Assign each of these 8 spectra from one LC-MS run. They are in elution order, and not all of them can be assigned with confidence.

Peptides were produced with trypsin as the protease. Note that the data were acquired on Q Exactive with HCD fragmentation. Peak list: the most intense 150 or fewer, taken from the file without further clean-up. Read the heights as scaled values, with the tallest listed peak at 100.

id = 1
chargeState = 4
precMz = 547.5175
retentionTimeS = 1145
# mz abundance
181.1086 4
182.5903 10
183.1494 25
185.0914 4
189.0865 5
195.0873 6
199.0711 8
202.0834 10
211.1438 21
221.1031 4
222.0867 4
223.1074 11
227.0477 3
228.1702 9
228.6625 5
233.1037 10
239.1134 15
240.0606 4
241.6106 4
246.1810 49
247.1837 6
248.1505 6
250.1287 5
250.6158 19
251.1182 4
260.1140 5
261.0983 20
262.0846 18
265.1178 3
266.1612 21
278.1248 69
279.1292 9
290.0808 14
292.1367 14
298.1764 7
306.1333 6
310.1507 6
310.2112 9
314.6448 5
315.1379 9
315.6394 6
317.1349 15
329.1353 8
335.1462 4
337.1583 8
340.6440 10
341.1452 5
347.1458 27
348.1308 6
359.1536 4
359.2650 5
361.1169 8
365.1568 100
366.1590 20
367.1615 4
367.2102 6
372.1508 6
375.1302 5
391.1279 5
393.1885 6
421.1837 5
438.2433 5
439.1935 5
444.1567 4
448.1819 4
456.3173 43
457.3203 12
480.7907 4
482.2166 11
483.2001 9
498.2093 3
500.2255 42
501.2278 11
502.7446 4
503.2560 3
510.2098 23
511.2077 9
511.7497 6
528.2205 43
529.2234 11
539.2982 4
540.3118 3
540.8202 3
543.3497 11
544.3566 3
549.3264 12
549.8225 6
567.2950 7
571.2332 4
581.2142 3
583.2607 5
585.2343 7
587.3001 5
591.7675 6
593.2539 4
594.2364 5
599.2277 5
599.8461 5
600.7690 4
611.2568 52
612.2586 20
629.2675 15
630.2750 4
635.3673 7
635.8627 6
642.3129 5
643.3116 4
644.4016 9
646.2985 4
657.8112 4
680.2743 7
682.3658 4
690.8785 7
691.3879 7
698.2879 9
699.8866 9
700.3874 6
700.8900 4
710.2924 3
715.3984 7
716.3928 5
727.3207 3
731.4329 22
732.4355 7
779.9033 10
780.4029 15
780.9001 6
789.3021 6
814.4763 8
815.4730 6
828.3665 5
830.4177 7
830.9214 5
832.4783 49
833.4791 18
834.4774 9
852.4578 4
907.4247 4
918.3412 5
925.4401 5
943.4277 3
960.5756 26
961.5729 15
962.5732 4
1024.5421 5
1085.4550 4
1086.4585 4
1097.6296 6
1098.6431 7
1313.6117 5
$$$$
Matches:
- [Delta:H(2)C(2)]-HNSYTC[Carbamidomethyl]EATHKTSTSPIVK 85%
Modified residues: an acetaldehyde adduct on the N-terminus and carbamidomethylation on C6
Precursor mass error: -0.8 ppm
Cleavages seen: 16 of 18
Peak identities: 246.1810 is y2 +VK, 359.2650 is y3 +I, 456.3173 is y4 +P, 228.6625 is y4++, 543.3497 is y5 +S, 644.4016 is y6 +T, 731.4329 is y7 +S, 832.4783 is y8 +T, 960.5756 is y9 +K, 480.7907 is y9++, 1097.6296 is y10 +H, 549.3264 is y10++, 599.8461 is y11++ +T, 635.3673 is y12++ +A, 699.8866 is y13++ +E, 779.9033 is y14++ +C[Carbamidomethyl], 830.4177 is y15++ +T, 278.1248 is b2 +[Delta:H(2)C(2)]-HN, 365.1568 is b3 +S, 528.2205 is b4 +Y, 629.2675 is b5 +T, 315.1379 is b5++, 789.3021 is b6 +C[Carbamidomethyl], 918.3412 is b7 +E, 228.1702 is y2-H2O, 814.4763 is y8-H2O, 540.3118 is y10-H2O++, 690.8785 is y13-H2O++, 260.1140 is b2-H2O, 261.0983 is b2-NH3, 347.1458 is b3-H2O, 348.1308 is b3-NH3, 510.2098 is b4-H2O, 611.2568 is b5-H2O, 306.1333 is b5-H2O++, 250.1287 is a2, 337.1583 is a3, 500.2255 is a4, 183.1494 is internal PI-CO, 185.0914 is internal SP, 189.0865 is internal TS, 202.0834 is internal NS, 211.1438 is internal PI, 221.1031 is internal TH-H2O, 239.1134 is internal TH, 262.0846 is internal TC[Carbamidomethyl], 265.1178 is internal YT, 266.1612 is internal HK, 290.0808 is internal C[Carbamidomethyl]E, 298.1764 is internal SPI, 310.1507 is internal ATH, 310.2112 is internal PIV, 361.1169 is internal C[Carbamidomethyl]EA, 367.2102 is internal THK, 391.1279 is internal TC[Carbamidomethyl]E, 438.2433 is internal ATHK, 439.1935 is internal EATH, 247.1837 is y2 13C, 279.1292 is b2 13C, 315.6394 is b5++ 13C, 366.1590 is b3 13C, 367.1615 is b3 13C2, 457.3203 is y4 13C, 501.2278 is a4 13C, 529.2234 is b4 13C, 544.3566 is y5 13C, 612.2586 is b5-H2O 13C, 630.2750 is b5 13C, 700.3874 is y13++ 13C, 700.8900 is y13++ 13C2, 732.4355 is y7 13C, 780.4029 is y14++ 13C, 780.9001 is y14++ 13C2, 815.4730 is y8-H2O 13C, 830.9214 is y15++ 13C, 833.4791 is y8 13C, 834.4774 is y8 13C2, 961.5729 is y9 13C, 962.5732 is y9 13C2

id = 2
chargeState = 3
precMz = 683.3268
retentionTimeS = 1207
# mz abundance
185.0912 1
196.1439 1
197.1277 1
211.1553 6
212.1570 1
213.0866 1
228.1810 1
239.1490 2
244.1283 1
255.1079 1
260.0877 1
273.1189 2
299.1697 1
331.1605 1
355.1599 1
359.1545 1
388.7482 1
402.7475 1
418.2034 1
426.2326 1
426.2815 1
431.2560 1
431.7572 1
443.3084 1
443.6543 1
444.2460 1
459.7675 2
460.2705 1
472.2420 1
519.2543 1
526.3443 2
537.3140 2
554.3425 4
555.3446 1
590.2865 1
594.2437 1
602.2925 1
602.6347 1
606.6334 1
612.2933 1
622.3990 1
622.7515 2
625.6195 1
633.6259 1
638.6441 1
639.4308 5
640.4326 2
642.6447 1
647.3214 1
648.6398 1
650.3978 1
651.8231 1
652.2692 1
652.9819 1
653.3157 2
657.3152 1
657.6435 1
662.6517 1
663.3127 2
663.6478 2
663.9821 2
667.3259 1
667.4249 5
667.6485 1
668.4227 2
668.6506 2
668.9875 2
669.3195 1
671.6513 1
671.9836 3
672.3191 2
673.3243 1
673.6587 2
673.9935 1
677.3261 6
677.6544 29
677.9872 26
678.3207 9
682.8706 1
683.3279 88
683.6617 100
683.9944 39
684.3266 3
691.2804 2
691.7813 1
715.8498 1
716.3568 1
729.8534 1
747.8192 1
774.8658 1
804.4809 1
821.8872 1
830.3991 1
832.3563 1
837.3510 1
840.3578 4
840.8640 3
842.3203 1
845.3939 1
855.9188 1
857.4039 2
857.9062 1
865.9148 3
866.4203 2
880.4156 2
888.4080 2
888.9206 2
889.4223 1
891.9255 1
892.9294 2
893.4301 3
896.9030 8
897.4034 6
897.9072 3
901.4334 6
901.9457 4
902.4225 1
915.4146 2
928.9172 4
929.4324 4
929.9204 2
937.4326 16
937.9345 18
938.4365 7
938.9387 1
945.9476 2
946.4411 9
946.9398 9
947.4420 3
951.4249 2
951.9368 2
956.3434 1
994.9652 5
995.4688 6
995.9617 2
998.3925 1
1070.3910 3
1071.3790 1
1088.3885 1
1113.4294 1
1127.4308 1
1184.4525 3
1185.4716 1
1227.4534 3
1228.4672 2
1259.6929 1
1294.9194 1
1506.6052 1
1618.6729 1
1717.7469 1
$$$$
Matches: no reliable match

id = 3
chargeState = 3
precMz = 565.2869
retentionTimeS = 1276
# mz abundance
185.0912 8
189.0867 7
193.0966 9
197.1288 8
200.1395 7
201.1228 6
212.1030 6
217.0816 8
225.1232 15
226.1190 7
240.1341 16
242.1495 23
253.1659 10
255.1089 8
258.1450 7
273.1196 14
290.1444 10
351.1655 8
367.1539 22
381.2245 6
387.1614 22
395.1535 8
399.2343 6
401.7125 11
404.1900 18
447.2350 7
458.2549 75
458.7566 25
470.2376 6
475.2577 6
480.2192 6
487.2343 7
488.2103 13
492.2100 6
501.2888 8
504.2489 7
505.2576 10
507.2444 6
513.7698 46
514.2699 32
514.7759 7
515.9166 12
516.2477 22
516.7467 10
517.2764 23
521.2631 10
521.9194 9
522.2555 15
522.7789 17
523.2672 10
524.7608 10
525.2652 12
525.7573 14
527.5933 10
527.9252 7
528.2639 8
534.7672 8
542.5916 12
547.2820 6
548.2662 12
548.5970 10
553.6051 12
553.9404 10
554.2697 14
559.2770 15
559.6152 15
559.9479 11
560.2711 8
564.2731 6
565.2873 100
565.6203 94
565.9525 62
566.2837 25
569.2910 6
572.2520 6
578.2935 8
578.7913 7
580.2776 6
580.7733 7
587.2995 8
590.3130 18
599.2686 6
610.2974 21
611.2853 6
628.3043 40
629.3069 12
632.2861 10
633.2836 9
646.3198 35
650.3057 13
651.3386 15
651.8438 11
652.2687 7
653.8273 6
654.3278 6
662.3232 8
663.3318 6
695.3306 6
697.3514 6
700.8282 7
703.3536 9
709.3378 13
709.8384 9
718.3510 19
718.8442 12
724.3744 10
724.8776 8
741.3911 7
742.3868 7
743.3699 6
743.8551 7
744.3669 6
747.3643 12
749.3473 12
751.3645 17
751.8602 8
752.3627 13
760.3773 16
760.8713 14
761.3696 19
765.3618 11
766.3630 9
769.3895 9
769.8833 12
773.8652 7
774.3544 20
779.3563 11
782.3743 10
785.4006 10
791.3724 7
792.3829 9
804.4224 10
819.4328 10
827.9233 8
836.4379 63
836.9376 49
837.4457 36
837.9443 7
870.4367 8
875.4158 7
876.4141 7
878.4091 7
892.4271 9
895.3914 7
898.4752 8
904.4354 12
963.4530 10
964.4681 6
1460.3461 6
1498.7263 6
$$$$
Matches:
- LQEKEELRELNDR with a sodium ion in place of a proton (+21.982 Da); the site is not settled 90%
Peak identities: 290.1444 is y2 +DR, 404.1900 is y3 +N, 517.2764 is y4 +L, 646.3198 is y5 +E, 401.7125 is y6++ +R, 458.2549 is y7++ +L, 522.7789 is y8++ +E, 587.2995 is y9++ +E, 651.3386 is y10++ +K, 527.5933 is y12+++ +QE[Cation:Na], 242.1495 is b2 +LQ, 521.2631 is b4 +E[Cation:Na]K, 650.3057 is b5 +E, 779.3563 is b6 +E, 892.4271 is b7 +L, 760.3773 is b12++, 273.1196 is y2-NH3, 387.1614 is y3-NH3, 628.3043 is y5-H2O, 785.4006 is y6-NH3, 898.4752 is y7-NH3, 513.7698 is y8-H2O++, 578.2935 is y9-H2O++, 718.3510 is y11-NH3++, 782.3743 is y12-NH3++, 225.1232 is b2-NH3, 504.2489 is b4-NH3, 875.4158 is b7-NH3, 580.7733 is b9-NH3++, 751.3645 is b12-H2O++, 559.2770 is parent-H2O+++, 565.2873 is parent+++, 240.1341 is internal KE-H2O, 258.1450 is internal KE, 381.2245 is internal ELR-H2O, 399.2343 is internal ELR, 458.7566 is y7++ 13C, 514.2699 is y8-H2O++ 13C, 514.7759 is y8-H2O++ 13C2, 527.9252 is y12+++ 13C, 528.2639 is y12+++ 13C2, 559.6152 is parent-H2O+++ 13C, 559.9479 is parent-H2O+++ 13C2, 565.6203 is parent+++ 13C, 565.9525 is parent+++ 13C2, 566.2837 is parent+++ 13C3, 578.7913 is y9-H2O++ 13C, 629.3069 is y5-H2O 13C, 651.8438 is y10++ 13C, 751.8602 is b12-H2O++ 13C, 752.3627 is b12-H2O++ 13C2, 876.4141 is b7-NH3 13C

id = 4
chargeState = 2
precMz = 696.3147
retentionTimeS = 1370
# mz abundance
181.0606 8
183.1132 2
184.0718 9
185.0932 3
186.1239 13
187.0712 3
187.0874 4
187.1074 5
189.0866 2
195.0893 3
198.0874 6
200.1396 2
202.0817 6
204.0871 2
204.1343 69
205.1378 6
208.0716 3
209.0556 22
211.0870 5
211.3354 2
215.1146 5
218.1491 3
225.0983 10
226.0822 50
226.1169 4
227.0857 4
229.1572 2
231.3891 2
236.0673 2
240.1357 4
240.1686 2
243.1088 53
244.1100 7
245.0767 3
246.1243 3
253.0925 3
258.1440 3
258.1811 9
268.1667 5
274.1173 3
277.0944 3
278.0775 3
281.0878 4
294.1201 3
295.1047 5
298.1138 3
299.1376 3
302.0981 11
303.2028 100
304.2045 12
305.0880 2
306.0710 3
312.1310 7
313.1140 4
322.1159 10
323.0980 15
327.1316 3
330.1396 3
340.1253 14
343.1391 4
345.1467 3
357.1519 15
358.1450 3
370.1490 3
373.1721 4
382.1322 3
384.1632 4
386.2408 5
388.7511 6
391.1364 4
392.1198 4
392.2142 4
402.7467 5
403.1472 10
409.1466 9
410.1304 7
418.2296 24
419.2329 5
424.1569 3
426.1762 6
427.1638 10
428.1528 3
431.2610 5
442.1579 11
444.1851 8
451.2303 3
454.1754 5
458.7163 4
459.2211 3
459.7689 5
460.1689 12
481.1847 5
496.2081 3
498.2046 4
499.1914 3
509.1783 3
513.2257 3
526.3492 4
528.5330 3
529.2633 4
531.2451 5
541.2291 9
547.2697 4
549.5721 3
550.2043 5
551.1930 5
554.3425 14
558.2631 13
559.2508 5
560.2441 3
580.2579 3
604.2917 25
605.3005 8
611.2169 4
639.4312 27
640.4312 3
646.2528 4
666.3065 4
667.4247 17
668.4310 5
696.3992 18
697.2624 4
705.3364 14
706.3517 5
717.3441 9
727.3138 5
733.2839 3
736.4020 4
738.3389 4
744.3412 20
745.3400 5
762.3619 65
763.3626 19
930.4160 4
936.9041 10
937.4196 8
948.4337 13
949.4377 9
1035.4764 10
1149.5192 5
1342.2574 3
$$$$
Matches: no confident match

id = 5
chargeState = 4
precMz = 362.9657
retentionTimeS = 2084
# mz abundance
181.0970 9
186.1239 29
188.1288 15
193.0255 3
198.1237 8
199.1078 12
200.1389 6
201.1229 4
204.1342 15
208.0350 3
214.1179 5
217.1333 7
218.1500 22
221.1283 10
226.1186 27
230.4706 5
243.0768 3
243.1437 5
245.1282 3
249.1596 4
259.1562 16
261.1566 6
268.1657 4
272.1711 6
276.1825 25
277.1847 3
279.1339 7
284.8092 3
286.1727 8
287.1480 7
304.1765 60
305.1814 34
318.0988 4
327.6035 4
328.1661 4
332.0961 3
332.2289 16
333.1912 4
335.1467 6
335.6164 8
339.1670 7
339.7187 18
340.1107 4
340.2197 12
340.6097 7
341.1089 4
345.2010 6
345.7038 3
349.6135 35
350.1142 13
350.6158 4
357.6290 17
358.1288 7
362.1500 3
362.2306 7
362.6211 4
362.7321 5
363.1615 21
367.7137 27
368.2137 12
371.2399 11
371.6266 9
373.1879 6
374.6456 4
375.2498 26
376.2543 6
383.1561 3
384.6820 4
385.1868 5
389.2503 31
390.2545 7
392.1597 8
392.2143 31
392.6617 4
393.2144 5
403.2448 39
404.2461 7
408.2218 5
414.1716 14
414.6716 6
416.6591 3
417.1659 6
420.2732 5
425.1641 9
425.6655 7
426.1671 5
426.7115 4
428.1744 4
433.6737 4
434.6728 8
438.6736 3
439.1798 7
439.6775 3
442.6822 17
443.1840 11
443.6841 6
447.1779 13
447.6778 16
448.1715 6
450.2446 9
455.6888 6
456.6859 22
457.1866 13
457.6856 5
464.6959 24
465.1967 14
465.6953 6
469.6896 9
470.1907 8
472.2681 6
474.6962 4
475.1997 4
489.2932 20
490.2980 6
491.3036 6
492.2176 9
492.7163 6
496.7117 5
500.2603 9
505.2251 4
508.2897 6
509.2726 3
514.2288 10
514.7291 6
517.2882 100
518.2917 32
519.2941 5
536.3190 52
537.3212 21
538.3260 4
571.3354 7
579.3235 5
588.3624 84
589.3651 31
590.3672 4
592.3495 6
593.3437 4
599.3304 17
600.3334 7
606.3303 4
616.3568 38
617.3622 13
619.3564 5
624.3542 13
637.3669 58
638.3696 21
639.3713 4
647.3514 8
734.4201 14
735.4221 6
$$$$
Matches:
- RFVNVVPTFGKK[Carbamidomethyl] 65%
- RFVNVVPTFGK[Carbamidomethyl]K 5%
These differ only in where the modification sits.
Peak identities (top candidate): 204.1342 is y1 +K[Carbamidomethyl], 332.2289 is y2 +K, 389.2503 is y3 +G, 536.3190 is y4 +F, 637.3669 is y5 +T, 734.4201 is y6 +P, 367.7137 is y6++, 304.1765 is b2 +RF, 403.2448 is b3 +V, 517.2882 is b4 +N, 616.3568 is b5 +V, 186.1239 is y1-H2O, 371.2399 is y3-H2O, 619.3564 is y5-H2O, 287.1480 is b2-NH3, 500.2603 is b4-NH3, 599.3304 is b5-NH3, 276.1825 is a2, 375.2498 is a3, 489.2932 is a4, 588.3624 is a5, 333.1912 is internal FGK, 277.1847 is a2 13C, 368.2137 is y6++ 13C, 376.2543 is a3 13C, 390.2545 is y3 13C, 404.2461 is b3 13C, 490.2980 is a4 13C, 518.2917 is b4 13C, 519.2941 is b4 13C2, 537.3212 is y4 13C, 538.3260 is y4 13C2, 589.3651 is a5 13C, 590.3672 is a5 13C2, 600.3334 is b5-NH3 13C, 617.3622 is b5 13C, 638.3696 is y5 13C, 639.3713 is y5 13C2, 735.4221 is y6 13C

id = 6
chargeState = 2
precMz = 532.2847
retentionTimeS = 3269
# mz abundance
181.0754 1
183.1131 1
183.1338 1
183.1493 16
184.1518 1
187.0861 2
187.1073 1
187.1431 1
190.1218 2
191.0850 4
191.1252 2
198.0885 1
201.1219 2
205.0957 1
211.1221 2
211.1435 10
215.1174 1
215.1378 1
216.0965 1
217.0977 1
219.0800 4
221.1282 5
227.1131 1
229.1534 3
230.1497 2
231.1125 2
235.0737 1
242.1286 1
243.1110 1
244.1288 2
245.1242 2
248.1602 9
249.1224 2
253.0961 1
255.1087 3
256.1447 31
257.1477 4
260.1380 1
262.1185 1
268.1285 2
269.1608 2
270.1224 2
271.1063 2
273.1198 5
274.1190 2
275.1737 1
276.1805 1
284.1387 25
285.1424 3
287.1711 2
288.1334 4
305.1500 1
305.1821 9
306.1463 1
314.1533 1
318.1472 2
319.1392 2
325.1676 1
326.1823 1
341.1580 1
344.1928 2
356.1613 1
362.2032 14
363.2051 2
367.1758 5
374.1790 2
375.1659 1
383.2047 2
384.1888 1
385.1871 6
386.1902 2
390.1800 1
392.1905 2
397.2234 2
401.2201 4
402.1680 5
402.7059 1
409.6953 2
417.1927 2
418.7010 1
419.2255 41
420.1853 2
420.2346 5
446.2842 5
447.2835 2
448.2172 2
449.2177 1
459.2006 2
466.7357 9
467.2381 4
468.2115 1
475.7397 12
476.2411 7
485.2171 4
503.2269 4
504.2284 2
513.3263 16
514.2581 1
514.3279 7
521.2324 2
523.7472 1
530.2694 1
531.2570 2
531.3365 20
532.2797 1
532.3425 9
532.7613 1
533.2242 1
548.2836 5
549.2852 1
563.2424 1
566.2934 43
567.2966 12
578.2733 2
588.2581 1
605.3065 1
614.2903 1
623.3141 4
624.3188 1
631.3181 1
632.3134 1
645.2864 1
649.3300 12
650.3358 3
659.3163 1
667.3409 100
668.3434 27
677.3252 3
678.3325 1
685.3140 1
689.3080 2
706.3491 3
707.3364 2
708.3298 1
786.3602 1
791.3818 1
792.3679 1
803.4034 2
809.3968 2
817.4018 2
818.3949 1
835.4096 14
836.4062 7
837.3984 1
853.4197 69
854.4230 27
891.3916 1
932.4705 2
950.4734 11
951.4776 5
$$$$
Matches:
- IPWFQYPI 95%
Modified residues: none
Molecular formula: C56H74N10O11
Precursor mass error: +0.9 ppm
Cleavages seen: 5 of 7
Source protein: Prohibitin-2 (PHB2, Q99623)
Protein positions: 72-79
Organism: Homo sapiens
Peak identities: 229.1534 is y2 +PI, 667.3409 is y5 +FQY, 853.4197 is y6 +W, 950.4734 is y7 +P, 211.1435 is b2 +IP, 397.2234 is b3 +W, 835.4096 is b6 +FQY, 932.4705 is b7 +P, 817.4018 is b6-H2O, 183.1493 is a2, 532.2797 is parent++, 184.1518 is a2 13C, 668.3434 is y5 13C, 836.4062 is b6 13C, 854.4230 is y6 13C, 951.4776 is y7 13C

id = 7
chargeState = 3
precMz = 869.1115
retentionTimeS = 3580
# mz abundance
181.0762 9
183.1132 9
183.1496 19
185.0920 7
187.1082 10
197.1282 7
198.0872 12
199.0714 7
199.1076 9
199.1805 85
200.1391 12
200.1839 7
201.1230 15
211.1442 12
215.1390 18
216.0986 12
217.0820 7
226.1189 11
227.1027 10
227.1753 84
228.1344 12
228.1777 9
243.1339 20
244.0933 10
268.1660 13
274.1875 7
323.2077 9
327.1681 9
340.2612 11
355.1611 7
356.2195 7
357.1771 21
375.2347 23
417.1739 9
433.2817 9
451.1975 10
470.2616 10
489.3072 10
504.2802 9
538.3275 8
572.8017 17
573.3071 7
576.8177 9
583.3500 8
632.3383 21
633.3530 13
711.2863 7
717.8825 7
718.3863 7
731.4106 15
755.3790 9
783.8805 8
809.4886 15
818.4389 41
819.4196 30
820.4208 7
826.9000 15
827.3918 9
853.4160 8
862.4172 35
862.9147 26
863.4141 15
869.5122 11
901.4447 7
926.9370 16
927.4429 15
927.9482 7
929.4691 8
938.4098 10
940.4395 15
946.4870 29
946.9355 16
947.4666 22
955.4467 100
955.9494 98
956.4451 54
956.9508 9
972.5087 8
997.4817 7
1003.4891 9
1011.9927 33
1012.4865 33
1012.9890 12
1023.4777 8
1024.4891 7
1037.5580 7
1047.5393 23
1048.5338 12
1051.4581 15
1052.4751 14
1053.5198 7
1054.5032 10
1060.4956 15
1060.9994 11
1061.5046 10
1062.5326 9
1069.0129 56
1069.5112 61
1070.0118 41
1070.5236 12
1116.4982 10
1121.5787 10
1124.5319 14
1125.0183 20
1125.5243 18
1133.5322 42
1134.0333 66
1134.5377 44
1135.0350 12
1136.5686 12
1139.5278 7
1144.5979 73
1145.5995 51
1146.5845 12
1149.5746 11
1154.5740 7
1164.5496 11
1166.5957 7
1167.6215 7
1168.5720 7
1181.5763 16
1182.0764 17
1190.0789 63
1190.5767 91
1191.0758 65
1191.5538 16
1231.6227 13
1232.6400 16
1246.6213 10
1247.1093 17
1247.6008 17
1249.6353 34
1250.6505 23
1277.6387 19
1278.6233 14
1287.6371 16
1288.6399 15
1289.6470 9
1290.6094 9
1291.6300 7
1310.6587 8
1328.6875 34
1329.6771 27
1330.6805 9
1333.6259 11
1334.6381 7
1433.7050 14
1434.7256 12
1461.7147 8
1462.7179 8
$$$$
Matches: no confident match

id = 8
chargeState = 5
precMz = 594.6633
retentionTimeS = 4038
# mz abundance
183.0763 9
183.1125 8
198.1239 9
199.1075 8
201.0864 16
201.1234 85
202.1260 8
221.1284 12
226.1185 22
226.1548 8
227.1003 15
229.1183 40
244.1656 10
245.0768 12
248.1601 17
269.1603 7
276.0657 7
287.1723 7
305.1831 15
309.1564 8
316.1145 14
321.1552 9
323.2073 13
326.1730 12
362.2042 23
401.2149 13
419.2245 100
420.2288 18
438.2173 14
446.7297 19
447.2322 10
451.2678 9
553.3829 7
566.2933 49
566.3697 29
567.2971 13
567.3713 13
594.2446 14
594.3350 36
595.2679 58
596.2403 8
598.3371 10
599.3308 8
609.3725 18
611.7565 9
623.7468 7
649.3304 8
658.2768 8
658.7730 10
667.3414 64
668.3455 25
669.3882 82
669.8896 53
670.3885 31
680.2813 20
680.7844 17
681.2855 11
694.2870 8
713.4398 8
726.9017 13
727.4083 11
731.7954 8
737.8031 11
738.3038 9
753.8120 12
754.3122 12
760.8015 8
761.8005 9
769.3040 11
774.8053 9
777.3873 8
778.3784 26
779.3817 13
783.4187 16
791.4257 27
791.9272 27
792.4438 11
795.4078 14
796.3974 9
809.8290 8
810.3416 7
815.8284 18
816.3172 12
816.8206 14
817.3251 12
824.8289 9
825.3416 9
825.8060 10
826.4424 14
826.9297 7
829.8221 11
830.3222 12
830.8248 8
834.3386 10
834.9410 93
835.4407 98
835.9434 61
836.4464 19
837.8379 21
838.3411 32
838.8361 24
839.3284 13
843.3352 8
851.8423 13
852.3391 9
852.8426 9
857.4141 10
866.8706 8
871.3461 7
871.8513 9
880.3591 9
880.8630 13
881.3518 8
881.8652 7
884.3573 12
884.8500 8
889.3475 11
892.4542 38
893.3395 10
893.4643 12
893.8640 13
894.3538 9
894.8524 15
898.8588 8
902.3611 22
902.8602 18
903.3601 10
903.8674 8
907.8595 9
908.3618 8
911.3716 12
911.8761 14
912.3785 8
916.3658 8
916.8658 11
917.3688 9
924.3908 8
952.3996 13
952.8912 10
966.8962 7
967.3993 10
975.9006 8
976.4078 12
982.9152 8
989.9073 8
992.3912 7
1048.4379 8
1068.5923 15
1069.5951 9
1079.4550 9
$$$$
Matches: unknown